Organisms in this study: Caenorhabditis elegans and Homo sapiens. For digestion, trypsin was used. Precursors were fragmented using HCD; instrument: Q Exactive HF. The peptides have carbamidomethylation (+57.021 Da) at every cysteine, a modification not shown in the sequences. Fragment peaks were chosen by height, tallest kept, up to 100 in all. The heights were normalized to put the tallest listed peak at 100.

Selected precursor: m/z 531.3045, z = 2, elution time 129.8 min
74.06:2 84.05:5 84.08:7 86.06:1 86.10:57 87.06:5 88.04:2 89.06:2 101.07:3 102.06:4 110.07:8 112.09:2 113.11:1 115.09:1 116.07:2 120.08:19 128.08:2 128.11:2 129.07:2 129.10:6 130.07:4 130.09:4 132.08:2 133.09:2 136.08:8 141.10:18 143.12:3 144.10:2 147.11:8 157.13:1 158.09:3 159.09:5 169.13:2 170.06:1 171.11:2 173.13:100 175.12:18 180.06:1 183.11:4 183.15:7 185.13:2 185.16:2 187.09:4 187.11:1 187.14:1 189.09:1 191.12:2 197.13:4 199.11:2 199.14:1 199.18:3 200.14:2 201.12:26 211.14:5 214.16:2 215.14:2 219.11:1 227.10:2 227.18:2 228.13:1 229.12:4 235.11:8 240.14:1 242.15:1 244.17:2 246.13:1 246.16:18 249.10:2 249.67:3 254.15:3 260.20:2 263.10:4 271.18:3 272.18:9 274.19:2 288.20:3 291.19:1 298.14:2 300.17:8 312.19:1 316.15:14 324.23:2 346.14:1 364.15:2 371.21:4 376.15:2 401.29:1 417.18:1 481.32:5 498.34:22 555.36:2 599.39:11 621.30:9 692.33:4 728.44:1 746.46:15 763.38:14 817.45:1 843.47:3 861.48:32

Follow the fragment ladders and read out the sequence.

A precursor at m/z 531.3045 with charge 2+ means a neutral mass of 1060.594 Da.

y series, read from the C-terminus, beginning at water plus a proton (19.018):
y1 175.12: +156.10 = R
y2 288.20: +113.08 = L/I
y3 401.29: +113.09 = L/I
y4 498.34: +97.05 = P
y5 599.39: +101.05 = T
y6 746.46: +147.07 = F
y7 861.48: +115.02 = D
Between the last y ion and the whole peptide (MH+): 200.12 = tentatively L/I + S, or T + V, order unknown

b ladder, starting at 1.007 for a proton, read from the N-terminus:
b2 201.12: +200.11 = tentatively L/I + S, or T + V, order unknown
b3 316.15: +115.03 = D

Sequence with mass gaps: [gap 200.11]DFTPLLR. I and L are not distinguished.

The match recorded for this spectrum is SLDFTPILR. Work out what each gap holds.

- SL: calculated 200.116, observed 200.11
Whole peptide: calculated 1060.592 Da, measured 1060.594.

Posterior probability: 99%
Ion assignments: imm. T (74.06), imm. L/I (86.10), imm. D (88.04), imm. R-NH3 (112.09), imm. F (120.08), y1-NH3 (158.09), TP-CO internal (171.11), a2 (173.13), y1 (175.12), b2-H2O (183.11), PI-CO internal (183.15), TP internal (199.11), IL-CO internal (199.18), b2 (201.12), PI internal (211.14), IL internal (227.18), LD internal (229.12), DF-CO internal (235.11), y4²⁺ (249.67), DF internal (263.10), y2-NH3 (271.18), y2 (288.20), y5-H2O²⁺ (291.19), b3-H2O (298.14), TPI internal (312.19), b3 (316.15), PIL internal (324.23), DFT-H2O internal (346.14), DFT internal (364.15), y3 (401.29), y4-NH3 (481.32), y4 (498.34), y5 (599.39), y6-H2O (728.44), y6 (746.46), y7-H2O (843.47), y7 (861.48)